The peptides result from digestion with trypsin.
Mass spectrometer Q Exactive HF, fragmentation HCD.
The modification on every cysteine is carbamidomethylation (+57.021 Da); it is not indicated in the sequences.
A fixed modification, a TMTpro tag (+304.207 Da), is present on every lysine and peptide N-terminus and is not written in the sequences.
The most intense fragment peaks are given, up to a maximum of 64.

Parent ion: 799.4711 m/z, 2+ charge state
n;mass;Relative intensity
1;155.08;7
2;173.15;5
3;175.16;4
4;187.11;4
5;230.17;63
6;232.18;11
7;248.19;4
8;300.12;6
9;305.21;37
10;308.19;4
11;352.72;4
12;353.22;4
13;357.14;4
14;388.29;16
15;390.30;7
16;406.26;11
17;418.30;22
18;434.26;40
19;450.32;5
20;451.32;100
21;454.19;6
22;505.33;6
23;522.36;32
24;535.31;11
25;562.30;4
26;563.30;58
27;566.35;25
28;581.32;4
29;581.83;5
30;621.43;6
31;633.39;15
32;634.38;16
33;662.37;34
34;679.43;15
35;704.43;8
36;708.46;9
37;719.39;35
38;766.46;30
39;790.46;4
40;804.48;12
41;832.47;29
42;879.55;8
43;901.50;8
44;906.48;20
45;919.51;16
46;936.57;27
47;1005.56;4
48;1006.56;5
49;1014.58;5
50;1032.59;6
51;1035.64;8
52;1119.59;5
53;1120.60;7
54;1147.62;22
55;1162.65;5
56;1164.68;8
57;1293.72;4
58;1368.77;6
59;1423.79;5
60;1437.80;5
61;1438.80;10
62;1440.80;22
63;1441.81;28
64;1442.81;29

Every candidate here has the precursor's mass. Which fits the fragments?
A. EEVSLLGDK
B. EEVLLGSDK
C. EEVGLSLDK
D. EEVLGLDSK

C fits best. Matches among the b and y ions: 10 for A, 10 for B, 16 for C and 10 for D.

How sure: 99%
Peak assignments: [(305.21, "tag ion"), (406.26, "a1"), (434.26, "b1"), (451.32, "y1"), (535.31, "a2"), (563.30, "b2"), (566.35, "y2"), (634.38, "a3"), (662.37, "b3"), (679.43, "y3"), (719.39, "b4"), (766.46, "y4"), (790.46, "precursor-18^2+"), (804.48, "a5"), (832.47, "b5"), (879.55, "y5"), (901.50, "b6-18"), (919.51, "b6"), (936.57, "y6"), (1014.58, "b7-18"), (1032.59, "b7"), (1035.64, "y7"), (1147.62, "b8"), (1164.68, "y8")]
Likely interfering peptide: ISQASDVNLPGPSDSVAK, 3+, precursor 798.44. Ions: b2 505.33, y2 522.36, y3 621.43, b3 633.39, b4 704.43, y4 708.46, b6 906.48, b7 1005.56, b8 1119.59